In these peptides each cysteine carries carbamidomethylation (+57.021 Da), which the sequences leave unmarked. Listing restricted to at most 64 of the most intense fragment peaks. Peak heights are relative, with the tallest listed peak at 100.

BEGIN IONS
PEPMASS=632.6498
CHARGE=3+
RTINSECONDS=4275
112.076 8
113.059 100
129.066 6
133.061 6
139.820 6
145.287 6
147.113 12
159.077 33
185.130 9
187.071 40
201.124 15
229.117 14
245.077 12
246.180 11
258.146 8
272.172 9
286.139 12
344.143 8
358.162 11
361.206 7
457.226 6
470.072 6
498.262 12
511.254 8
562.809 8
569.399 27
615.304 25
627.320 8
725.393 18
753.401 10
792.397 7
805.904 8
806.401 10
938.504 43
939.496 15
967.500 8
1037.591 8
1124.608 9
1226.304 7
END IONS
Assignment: DAVEDLESVGK(+27.99)GAVHDVK
Match confidence: 90%
Chemical formula: C80H130N22O31
Precursor mass error: +0.2 ppm
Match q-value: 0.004
From protein: Dermcidin (DCD, P81605)
Species: Homo sapiens
Residues the ladder does not order: D1-A2, E4-L6, G10-K11, G12-V14
Ion assignments:
mz,ion
129.066,internal-GA
147.113,y1+
159.077,a2+
187.071,b2+
201.124,internal-VE-CO
229.117,internal-VE
245.077,internal-ED
246.180,y2+
258.146,a3+
286.139,b3+
344.143,internal-VED
358.162,internal-EDL
361.206,y3+
457.226,internal-VEDL
498.262,y4+
562.809,y11++
627.320,y12++
725.393,y7+
805.904,y15++
806.401,y15++ isotope
938.504,y9+
1037.591,y10+
1124.608,y11+

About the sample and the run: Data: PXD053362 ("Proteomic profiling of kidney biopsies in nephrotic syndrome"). The material is from Homo sapiens. Sample conditions: material: laser-microdissected kidney biopsy tissue (FFPE); clinical group: idiopathic nephrotic syndrome. Proteolysis: trypsin. Data were collected with HCD fragmentation on Orbitrap Exploris 480.